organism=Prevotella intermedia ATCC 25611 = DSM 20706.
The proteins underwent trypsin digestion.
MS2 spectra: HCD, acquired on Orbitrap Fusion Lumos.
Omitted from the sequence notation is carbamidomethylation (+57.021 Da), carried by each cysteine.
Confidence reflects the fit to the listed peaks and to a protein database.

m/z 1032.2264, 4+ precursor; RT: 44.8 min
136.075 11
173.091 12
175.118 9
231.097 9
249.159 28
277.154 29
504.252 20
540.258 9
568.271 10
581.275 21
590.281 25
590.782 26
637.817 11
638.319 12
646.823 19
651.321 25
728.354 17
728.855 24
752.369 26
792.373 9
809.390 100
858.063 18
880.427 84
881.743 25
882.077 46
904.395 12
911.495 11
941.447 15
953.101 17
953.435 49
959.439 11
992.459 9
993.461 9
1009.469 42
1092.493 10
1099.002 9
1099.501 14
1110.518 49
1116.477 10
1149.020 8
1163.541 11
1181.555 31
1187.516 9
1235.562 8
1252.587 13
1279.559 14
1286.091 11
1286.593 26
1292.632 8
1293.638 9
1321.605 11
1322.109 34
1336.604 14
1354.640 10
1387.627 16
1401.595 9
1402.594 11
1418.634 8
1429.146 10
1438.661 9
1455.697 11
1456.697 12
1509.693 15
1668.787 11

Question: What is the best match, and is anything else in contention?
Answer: IYIANHGGDHTIYPDCRPDFIDAMTAATEAGTFNNTR (0.99)

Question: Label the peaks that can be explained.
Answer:
- imm(Y), 136.075
- internal TA, 173.091
- y1, 175.118
- internal TE, 231.097
- a2, 249.159
- b2, 277.154
- y4, 504.252
- b11-H2O++, 581.275
- b11++, 590.281
- b11++ iso1, 590.782
- b12-H2O++, 637.817
- b12-H2O++ iso1, 638.319
- b12++, 646.823
- y5, 651.321
- b13++, 728.354
- b13++ iso1, 728.855
- y6, 752.369
- y7, 809.390
- y8, 880.427
- b9, 941.447
- b17++, 992.459
- y9, 1009.469
- y10, 1110.518
- y11-H2O, 1163.541
- y11, 1181.555
- y12-NH3, 1235.562
- y12, 1252.587
- b22++, 1286.091
- b22++ iso1, 1286.593
- b12, 1292.632
- b12 iso1, 1293.638
- b23++, 1321.605
- y13-NH3, 1336.604
- b25-NH3++, 1429.146
- b13, 1455.697
- b13 iso1, 1456.697

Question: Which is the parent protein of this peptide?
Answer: 7-cyano-7-deazaguanine synthase (queC, A0A2A6EHM8), residues 117 to 153.

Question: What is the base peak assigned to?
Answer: The ion observed at m/z 809.390 is y7. It represents the last 7 residues (GTFNNTR), charge 1+.